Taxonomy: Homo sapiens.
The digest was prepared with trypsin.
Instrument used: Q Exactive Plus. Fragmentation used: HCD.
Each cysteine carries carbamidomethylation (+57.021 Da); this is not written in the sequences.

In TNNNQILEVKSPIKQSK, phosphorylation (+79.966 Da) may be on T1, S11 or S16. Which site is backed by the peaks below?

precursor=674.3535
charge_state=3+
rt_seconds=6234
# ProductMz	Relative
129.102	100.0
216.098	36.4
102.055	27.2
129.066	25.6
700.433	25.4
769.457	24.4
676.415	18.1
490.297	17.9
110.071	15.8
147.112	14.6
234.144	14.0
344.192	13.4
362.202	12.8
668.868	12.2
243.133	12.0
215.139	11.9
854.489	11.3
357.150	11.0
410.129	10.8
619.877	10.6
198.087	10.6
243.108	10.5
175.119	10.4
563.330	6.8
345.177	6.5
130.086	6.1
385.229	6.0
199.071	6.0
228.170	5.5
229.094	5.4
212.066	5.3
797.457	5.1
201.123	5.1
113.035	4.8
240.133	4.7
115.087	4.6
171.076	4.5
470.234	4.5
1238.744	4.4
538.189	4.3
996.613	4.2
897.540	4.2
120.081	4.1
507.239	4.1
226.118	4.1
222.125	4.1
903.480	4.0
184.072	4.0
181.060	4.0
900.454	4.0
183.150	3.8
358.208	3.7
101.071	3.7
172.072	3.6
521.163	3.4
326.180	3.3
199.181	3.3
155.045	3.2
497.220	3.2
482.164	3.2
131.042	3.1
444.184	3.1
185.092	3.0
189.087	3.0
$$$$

S11, not S16, is consistent with y2 at 234.144, y4 at 490.297 and y6 at 700.433. The signal assigned to b2 at 216.098, y11++ at 668.868 and y15++ at 903.480 is compatible with S11 and not with T1. The location is S11: TNNNQILEVKS(+79.97)PIKQSK.

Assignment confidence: high, 99%
What each peak is: y1-H2O at 129.102, b2 at 216.098, E immonium at 102.055, y6 at 700.433, y7-H3PO4 at 769.457, y12-H3PO4++ at 676.415, y4 at 490.297, y1 at 147.112, y2 at 234.144, y3-H2O at 344.192, y3 at 362.202, y11++ at 668.868, int(LE) at 243.133, int(LE-CO) at 215.139, y15-H3PO4++ at 854.489, int(NNQ) at 357.150, y11-H3PO4++ at 619.877, b2-H2O at 198.087, int(NQ) at 243.108, y10-H3PO4++ at 563.330, y3-NH3 at 345.177, y1-NH3 at 130.086, y7-H3PO4++ at 385.229, b2-NH3 at 199.071, int(VK) at 228.170, int(NN) at 229.094, int(NNQI) at 470.234, y11-H3PO4 at 1238.744, y9-H3PO4 at 996.613, y15++ at 903.480, Q immonium at 101.071, b4 at 444.184